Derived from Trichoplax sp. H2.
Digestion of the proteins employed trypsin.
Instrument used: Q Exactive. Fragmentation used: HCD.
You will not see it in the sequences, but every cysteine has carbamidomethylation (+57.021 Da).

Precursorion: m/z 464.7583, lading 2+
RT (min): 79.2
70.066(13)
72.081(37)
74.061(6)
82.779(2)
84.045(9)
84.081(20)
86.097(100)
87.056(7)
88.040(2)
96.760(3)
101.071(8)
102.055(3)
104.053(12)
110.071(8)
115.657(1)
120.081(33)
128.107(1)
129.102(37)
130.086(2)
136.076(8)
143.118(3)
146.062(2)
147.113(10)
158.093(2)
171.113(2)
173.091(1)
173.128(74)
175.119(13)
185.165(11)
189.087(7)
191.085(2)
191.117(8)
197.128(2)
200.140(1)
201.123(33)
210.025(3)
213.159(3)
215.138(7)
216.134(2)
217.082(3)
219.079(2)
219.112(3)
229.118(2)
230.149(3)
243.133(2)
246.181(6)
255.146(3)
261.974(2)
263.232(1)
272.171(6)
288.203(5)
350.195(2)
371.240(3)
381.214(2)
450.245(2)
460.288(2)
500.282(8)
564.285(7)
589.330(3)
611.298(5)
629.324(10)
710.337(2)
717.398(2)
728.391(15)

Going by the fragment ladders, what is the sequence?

With m/z 464.7583 and charge 2+, the precursor has a neutral mass of 927.502 Da.

y ions, from the C-terminus, starting at water plus a proton (19.018):
y1 175.119: +156.101 = R
y2 272.171: +97.052 = P
y3 371.240: +99.069 = V
y4 500.282: +129.042 = E
y5 629.324: +129.042 = E
y6 728.391: +99.067 = V
From the last y ion to the intact peptide (MH+): 200.12 = a gap, perhaps L/I + S, or T + V

Putting the steps together: [gap 200.12]VEEVPR. This is not a full sequence.

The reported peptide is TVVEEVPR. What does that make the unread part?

200.12: TV, 200.116 by calculation
Total: 927.503 Da calculated, 927.502 Da from the precursor.

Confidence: firm, 99%
Annotation:
y1: 175.119
y2: 272.171
y3: 371.240
y4: 500.282
y5: 629.324
y6: 728.391
b2: 201.123
y1-17: 158.093
y2-17: 255.146
a1: 74.061
a2: 173.128
imm(P): 70.066
imm(V): 72.081
imm(E-18): 84.045
imm(E): 102.055